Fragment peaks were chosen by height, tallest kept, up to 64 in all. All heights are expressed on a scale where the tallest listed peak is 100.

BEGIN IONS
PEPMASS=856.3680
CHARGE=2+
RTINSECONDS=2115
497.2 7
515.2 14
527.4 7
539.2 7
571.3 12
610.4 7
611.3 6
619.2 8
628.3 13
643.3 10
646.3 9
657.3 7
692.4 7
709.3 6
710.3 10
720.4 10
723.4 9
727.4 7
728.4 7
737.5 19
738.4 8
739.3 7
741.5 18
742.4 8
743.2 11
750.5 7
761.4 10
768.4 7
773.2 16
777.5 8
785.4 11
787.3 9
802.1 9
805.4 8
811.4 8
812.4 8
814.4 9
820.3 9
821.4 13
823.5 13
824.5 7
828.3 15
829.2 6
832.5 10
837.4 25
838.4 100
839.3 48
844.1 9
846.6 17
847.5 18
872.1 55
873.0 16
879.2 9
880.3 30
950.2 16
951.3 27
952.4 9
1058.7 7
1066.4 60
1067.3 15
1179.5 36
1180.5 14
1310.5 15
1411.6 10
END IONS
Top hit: SAAATMLDAC[Carbamidomethyl]TDEEAR (confidence 99%)
Modified residues: carbamidomethylation on C10; Monoisotopic mass: 1710.7189 Da; Precursor mass error: +1.5 ppm; Bond coverage: 9 of 15; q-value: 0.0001; Species: Chlamydomonas reinhardtii; Neutral mass: 1710.721 Da; Residues the ladder does not order: S1-A2, D12-R16
Assigned peaks:
619.2 → y5
720.4 → y6
880.3 → y7
951.3 → y8
1066.4 → y9
1179.5 → y10
1310.5 → y11
1411.6 → y12
777.5 → y14++
646.3 → b7
761.4 → b8
832.5 → b9
768.4 → y14-H2O++
515.2 → b6-H2O
628.3 → b7-H2O
743.2 → b8-H2O
814.4 → b9-H2O
847.5 → prec-H2O++
952.4 → y8 M+1
1067.3 → y9 M+1
1180.5 → y10 M+1

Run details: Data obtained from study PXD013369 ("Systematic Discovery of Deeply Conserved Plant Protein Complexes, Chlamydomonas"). The sample originates from Chlamydomonas reinhardtii. Sample conditions: run type: fraction series; material: whole cells; fraction: 50. Digest: trypsin. For these spectra the fragmentation method was CID. Fragment m/z values are accurate only to about 0.5.